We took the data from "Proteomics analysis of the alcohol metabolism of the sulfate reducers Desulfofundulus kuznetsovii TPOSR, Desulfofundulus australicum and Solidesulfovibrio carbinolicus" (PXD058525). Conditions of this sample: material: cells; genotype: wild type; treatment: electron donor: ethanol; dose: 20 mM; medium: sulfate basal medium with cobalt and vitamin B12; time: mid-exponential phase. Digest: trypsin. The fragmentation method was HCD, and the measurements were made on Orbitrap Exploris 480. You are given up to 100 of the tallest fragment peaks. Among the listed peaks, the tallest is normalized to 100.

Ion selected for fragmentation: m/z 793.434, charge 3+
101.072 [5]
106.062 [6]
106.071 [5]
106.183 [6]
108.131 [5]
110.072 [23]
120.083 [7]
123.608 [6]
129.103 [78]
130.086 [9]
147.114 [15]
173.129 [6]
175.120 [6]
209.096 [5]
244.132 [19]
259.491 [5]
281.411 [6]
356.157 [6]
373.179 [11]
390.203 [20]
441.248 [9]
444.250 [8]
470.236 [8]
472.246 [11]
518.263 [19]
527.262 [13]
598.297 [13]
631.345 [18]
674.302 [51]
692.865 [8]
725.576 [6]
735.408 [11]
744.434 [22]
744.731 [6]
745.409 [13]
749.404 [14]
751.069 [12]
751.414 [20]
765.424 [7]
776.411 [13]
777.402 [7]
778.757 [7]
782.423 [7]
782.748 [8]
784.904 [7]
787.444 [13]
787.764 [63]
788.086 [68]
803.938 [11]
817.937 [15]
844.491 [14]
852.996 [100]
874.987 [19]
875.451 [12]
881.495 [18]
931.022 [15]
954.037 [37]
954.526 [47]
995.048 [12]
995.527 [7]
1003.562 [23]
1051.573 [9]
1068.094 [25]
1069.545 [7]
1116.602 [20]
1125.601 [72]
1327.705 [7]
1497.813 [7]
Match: KDEVSDPVRTSLGLHLIQGGEK
Confidence: 99%
Modifications: none
Elemental formula: C102H172N30O35
Theoretical neutral mass: 2377.2601 Da
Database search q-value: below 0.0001
Source protein: Periplasmic chaperone PpiD (C3Y92_03140, A0A4P6HMG5)
Protein positions: 348-369
Neutral mass: 2377.280 Da
Order not fixed by the main ion series: S5-D6, P7-L12, G19-E21
Identified fragments: y16++ at 852.996, y1-H2O at 129.103, y21++ at 1125.601, parent-NH3+++ at 787.764, b6 at 674.302, y18++ at 954.037, y20++ at 1068.094, imm H at 110.072, y19++ at 1003.562, y7 at 744.434, b21++ at 1116.602, y4 at 390.203, y5 at 518.263, b2 at 244.132, y8 at 881.495, y6 at 631.345, b15++ at 817.937, b17++ at 931.022, y1 at 147.114, b14++ at 749.404, y16-NH3++ at 844.491, parent-H2O+++ at 787.444, b18++ at 995.048, b4 at 472.246, b3 at 373.179, y1-NH3 at 130.086, y8++ at 441.248, b13++ at 692.865, a4 at 444.250, b14 at 1497.813, b12 at 1327.705, imm Q at 101.072